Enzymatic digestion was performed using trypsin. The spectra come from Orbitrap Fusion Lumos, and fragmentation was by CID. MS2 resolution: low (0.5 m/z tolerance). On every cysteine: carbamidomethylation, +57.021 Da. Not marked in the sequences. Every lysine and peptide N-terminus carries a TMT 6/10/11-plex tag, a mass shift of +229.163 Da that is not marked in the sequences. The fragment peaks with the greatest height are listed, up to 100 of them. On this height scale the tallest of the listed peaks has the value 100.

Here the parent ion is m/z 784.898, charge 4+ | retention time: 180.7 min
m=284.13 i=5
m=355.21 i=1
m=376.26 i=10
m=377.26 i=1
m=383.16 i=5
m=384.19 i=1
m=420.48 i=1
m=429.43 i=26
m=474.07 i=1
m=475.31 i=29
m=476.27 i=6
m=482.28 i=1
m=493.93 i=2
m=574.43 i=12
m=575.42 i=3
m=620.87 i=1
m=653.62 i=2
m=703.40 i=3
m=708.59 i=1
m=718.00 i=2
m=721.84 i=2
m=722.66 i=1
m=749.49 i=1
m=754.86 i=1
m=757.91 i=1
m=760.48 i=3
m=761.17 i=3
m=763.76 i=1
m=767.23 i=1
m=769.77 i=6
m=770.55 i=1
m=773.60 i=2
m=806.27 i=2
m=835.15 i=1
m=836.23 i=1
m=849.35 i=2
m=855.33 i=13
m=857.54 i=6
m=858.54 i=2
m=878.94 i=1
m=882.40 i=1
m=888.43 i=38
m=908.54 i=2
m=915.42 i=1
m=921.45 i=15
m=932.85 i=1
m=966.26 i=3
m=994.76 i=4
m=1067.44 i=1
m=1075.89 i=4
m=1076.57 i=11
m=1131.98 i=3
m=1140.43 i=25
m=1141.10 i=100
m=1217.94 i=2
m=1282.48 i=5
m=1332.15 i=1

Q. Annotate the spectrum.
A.
mz,ion
376.26,y1
475.31,y2
574.43,y3
703.40,y4
760.48,y5
857.54,y6
429.43,y6++
966.26,b14++
994.76,b15++
1075.89,b16++
1140.43,b17++
888.43,a6 or b21+++
377.26,y1 M+1
476.27,y2 M+1
858.54,y6 M+1

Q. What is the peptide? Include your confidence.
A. VPFDVEQNFHPEFDGYEPGEVVK 99%

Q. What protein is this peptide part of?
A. Protein-glucosylgalactosylhydroxylysine glucosidase (PGGHG, Q32M88), residues 476 to 498.

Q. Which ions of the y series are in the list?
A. y1, y2, y3, y4, y5 and y6.